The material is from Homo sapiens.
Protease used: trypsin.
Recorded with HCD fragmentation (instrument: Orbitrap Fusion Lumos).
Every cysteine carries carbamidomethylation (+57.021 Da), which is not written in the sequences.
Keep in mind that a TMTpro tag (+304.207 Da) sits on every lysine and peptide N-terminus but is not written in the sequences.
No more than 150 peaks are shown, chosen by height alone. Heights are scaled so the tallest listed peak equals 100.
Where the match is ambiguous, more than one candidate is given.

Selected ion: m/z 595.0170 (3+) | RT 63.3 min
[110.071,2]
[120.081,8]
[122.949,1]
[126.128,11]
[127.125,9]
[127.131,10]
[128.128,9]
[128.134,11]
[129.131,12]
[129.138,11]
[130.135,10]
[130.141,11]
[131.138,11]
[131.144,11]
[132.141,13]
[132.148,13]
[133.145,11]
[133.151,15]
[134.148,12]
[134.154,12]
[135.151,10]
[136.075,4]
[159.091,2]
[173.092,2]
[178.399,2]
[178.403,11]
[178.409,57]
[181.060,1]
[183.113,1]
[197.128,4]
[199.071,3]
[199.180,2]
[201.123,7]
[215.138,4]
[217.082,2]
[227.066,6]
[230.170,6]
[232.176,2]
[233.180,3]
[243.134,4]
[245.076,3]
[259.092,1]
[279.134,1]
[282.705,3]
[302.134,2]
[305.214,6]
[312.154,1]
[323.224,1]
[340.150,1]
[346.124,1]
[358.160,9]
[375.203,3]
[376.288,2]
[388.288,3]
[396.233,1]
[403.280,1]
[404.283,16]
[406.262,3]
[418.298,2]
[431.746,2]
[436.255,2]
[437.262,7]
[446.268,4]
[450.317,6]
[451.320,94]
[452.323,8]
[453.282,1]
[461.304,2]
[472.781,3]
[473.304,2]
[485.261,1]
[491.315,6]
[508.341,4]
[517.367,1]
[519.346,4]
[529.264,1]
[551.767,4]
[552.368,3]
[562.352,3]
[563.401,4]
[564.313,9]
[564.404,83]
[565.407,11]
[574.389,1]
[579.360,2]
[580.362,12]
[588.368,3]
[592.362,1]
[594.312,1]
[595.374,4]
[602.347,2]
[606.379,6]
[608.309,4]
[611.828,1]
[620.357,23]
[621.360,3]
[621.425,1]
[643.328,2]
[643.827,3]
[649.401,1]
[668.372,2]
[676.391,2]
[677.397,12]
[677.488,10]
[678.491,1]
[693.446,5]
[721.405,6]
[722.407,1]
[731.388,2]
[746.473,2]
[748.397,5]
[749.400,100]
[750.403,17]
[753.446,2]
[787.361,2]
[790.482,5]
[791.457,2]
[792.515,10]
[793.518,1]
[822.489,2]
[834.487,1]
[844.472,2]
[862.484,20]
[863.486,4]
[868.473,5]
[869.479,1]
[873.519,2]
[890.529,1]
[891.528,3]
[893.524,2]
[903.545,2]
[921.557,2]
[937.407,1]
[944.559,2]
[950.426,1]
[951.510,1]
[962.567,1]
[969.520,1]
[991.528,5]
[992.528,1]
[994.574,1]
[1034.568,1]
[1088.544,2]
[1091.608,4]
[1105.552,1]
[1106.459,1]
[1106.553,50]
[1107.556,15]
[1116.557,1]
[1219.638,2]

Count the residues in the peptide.
Peptide length = 10 residues.

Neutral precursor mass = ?
Subtract 1.00728 from the m/z and multiply the result by 3: 1782.029 Da.

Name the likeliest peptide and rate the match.
VSEEIEDIIK
How sure: 99%

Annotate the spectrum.
749.400: b4
451.320: y1
564.404: y2
1106.553: b7
620.357: b3
862.484: b5
750.403: b4 isotope
404.283: b1
133.151: reporter
1107.556: b7 isotope
132.148: reporter
132.141: reporter
134.148: reporter
129.131: reporter
134.154: reporter
128.134: reporter
133.145: reporter
129.138: reporter
131.138: reporter
130.141: reporter
131.144: reporter
126.128: reporter
565.407: y2 isotope
130.135: reporter
127.131: reporter
792.515: y4
677.488: y3
135.151: reporter
127.125: reporter
128.128: reporter
358.160: IED internal
452.323: y1 isotope
227.066: ED-H2O internal
491.315: b2
721.405: a4
305.214: tag ion
991.528: b6
215.138: EI-CO internal
863.486: b5 isotope
243.134: EI internal
199.071: SE-H2O internal
282.705: y2++
245.076: ED internal
621.360: b3 isotope
921.557: y5
1219.638: b8
844.472: b5-H2O
731.388: b4-H2O
903.545: y5-H2O
376.288: a1
1088.544: b7-H2O
473.304: b2-H2O
602.347: b3-H2O
217.082: SE internal
592.362: a3
992.528: b6 isotope
346.124: SEE internal
678.491: y3 isotope
722.407: a4 isotope
793.518: y4 isotope
259.092: EE internal
834.487: a5
340.150: IED-H2O internal

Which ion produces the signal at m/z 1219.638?
The ion at m/z 1219.638 is b8, corresponding to the first 8 residues (VSEEIEDI), charge 1+.